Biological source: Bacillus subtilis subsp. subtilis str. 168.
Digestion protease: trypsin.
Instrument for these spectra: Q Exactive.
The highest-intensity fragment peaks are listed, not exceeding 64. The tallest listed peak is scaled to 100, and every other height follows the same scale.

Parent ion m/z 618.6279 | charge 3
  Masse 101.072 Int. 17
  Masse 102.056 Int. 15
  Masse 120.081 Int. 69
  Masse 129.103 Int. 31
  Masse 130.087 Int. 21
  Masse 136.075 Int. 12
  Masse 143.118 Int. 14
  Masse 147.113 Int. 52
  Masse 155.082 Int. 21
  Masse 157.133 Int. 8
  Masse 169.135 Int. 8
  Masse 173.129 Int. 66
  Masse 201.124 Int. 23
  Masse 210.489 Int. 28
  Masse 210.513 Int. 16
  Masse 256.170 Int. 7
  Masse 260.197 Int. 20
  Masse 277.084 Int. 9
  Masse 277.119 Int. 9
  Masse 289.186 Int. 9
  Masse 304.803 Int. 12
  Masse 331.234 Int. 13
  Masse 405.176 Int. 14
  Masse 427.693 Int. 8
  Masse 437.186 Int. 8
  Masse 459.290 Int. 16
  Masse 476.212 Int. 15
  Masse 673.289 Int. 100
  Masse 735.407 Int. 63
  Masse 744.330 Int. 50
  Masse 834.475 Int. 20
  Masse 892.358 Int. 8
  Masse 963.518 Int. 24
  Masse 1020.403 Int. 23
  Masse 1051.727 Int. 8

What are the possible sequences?
ERTGNDAM[Oxidation]EVFEQALK [high, 99%]

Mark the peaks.
101.072 = Imm-Q, 102.056 = a1, 120.081 = Imm-F, 129.103 = y1-H2O, 130.087 = y1-NH3, 147.113 = y1, 260.197 = y2, 277.084 = internal-M[Oxidation]E, 277.119 = internal-FE, 331.234 = y3, 405.176 = internal-FEQ, 437.186 = b8-H2O++, 459.290 = y4, 476.212 = internal-FEQA, 673.289 = b6, 735.407 = y6, 744.330 = b7, 834.475 = y7, 963.518 = y8, 1020.403 = b9

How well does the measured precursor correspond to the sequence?
The mass error is -0.4 ppm, as the calculated m/z is 618.6281.

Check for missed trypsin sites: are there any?
missed=1; after R2.